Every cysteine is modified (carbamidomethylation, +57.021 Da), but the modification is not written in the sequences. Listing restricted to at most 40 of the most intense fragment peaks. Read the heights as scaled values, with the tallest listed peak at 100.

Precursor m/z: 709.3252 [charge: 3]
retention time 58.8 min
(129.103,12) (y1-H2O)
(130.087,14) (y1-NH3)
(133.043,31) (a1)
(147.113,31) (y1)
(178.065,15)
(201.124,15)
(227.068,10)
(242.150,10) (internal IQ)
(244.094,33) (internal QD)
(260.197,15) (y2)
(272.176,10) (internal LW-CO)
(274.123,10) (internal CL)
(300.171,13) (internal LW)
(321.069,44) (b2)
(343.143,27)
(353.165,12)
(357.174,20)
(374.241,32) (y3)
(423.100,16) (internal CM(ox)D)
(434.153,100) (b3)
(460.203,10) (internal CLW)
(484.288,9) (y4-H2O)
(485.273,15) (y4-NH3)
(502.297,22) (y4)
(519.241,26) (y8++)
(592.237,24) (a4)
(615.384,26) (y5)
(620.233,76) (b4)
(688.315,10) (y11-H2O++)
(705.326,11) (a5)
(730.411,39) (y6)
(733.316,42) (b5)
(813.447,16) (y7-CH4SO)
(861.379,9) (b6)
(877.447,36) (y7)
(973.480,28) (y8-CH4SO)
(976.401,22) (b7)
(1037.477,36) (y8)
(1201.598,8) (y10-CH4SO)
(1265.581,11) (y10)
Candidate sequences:
- CCLWIQDLCM(ox)DLQNLK (high)
Formula: C89H144N24O28S4
Calculated mass: 2124.9465 Da
Precursor mass error: +3.4 ppm
Matched intensity: 90%
Bonds covered: 14 of 15
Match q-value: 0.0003
From protein: Adenylosuccinate lyase (ADSL, P30566)
Location: 172-187

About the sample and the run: Species: Homo sapiens. The peptides come from proteins digested with trypsin. Setup: Q Exactive, HCD.